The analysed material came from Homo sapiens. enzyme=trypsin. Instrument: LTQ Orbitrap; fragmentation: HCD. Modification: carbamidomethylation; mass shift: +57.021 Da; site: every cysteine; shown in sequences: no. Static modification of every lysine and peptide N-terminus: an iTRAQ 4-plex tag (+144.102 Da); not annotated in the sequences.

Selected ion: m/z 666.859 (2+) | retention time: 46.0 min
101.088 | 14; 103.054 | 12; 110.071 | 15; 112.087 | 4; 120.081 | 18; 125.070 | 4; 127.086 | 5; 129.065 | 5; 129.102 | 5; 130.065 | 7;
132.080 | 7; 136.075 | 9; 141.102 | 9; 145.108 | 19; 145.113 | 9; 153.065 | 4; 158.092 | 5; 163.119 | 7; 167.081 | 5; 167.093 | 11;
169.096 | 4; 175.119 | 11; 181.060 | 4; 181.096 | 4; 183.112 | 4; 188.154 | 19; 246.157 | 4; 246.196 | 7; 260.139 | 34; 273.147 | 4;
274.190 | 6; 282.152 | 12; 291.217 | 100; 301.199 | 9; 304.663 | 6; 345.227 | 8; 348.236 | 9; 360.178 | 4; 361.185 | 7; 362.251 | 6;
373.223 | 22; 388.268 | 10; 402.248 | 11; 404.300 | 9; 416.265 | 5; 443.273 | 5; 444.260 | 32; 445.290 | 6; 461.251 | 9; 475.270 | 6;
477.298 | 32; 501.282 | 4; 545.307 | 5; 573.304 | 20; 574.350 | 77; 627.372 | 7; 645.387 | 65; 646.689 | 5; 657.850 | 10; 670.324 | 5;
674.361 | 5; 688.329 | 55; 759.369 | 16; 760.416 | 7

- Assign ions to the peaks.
  141.102 [int(AP-CO)], 169.096 [int(AP)], 260.139 [b1], 274.190 [y1-NH3], 291.217 [y1], 345.227 [a2], 373.223 [b2], 416.265 [a3], 444.260 [b3], 477.298 [y2], 545.307 [a4], 573.304 [b4], 574.350 [y3], 645.387 [y4], 657.850 [parent-H2O++], 670.324 [b5-H2O], 688.329 [b5], 759.369 [b6], 760.416 [y5]

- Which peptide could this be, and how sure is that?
  DLAEDAPWK (high)

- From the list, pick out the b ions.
  b1, b2, b3, b4, b5 and b6.

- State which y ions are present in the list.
  y1, y2, y3, y4 and y5.

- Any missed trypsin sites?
  There are none.

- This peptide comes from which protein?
  Filamin-A (FLNA, P21333), residues 34 to 42; it is shared, with other genes numbering 2.